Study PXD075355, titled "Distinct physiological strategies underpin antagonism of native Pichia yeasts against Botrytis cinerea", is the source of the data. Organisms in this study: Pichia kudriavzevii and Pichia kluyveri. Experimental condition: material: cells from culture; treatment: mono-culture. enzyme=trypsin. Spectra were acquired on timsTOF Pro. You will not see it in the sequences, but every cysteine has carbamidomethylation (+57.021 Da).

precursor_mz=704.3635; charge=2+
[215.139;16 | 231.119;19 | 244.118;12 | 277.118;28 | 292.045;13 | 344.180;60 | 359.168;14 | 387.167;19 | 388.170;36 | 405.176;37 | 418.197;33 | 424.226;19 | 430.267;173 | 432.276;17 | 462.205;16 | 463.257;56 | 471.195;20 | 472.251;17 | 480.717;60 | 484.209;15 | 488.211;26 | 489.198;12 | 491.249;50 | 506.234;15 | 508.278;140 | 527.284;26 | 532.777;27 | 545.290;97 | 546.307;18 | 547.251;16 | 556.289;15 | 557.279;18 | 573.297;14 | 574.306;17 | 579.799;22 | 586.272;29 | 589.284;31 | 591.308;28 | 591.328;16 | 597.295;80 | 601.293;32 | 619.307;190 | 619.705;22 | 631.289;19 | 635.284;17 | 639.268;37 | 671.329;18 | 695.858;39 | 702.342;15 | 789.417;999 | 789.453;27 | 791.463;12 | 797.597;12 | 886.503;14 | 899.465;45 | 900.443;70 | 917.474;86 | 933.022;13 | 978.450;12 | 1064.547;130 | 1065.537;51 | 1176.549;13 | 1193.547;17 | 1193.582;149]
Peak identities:
y7: 789.417
b5: 619.307
y4: 430.267
y10: 1193.582
y9: 1064.547
y5: 545.290
y8: 917.474
y10^2: 597.295
y8-NH3: 900.443
b3: 344.180
a4: 463.257
b4: 491.249
y8-H2O: 899.465
p-NH3^2: 695.858
int(EFQ): 405.176
b5-H2O: 601.293
int(EF): 277.118
y9^2: 532.777
int(QPFD): 488.211
y5-H2O: 527.284
int(EFQ-H2O): 387.167
b2: 215.139
y10-NH3: 1176.549
b8: 978.450
Plausible peptides:
1) TIEFQPFDPVSK, probability 0.50
2) TLEFQPFDPVSK, probability 0.50
Measured neutral mass: 1406.712 Da